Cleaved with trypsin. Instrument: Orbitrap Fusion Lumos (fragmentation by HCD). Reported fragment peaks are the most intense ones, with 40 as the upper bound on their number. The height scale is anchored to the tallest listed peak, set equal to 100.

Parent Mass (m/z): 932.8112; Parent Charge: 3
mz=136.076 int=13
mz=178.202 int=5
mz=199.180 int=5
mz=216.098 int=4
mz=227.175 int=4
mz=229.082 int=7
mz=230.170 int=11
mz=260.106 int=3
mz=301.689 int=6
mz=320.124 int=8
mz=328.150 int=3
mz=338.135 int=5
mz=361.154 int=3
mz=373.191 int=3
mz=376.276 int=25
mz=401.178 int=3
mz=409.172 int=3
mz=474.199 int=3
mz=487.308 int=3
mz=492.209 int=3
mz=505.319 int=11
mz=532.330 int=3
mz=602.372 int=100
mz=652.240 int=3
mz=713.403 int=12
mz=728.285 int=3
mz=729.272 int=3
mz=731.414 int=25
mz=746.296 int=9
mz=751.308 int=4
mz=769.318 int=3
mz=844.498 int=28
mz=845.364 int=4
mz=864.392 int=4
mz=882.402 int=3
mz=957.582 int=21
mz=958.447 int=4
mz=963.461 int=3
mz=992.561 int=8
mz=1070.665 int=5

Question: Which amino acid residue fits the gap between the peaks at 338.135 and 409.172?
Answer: gap=71.037; residue=alanine (A); residue mass=71.037

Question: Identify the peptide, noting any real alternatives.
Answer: SSYATC[Carbamidomethyl]VLVSEENTNAIIIEPEK[TMT6plex]
Conf.: 0.99

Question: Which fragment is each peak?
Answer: 136.08 = imm(Y), 199.18 = internal II-CO, 216.10 = internal NT, 227.18 = internal II, 230.17 = tag ion, 260.11 = internal C[Carbamidomethyl]V, 301.69 = y3²⁺, 320.12 = b3-H2O, 338.14 = b3, 361.15 = internal TC[Carbamidomethyl]V, 373.19 = internal C[Carbamidomethyl]VL, 376.28 = y1, 401.18 = internal NTNA, 409.17 = b4, 487.31 = y2-H2O, 492.21 = b5-H2O, 505.32 = y2, 602.37 = y3, 652.24 = b6-H2O, 713.40 = y4-H2O, 731.41 = y4, 751.31 = b7-H2O, 769.32 = b7, 844.50 = y5, 864.39 = b8-H2O, 882.40 = b8, 957.58 = y6, 963.46 = b9-H2O, 1070.67 = y7

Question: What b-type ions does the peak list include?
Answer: b3, b4, b7 and b8.

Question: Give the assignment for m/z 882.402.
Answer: The ion observed at m/z 882.402 is b8. It represents the first 8 residues (SSYATCVL), charge 1+.

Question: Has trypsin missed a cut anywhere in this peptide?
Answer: Count: 0.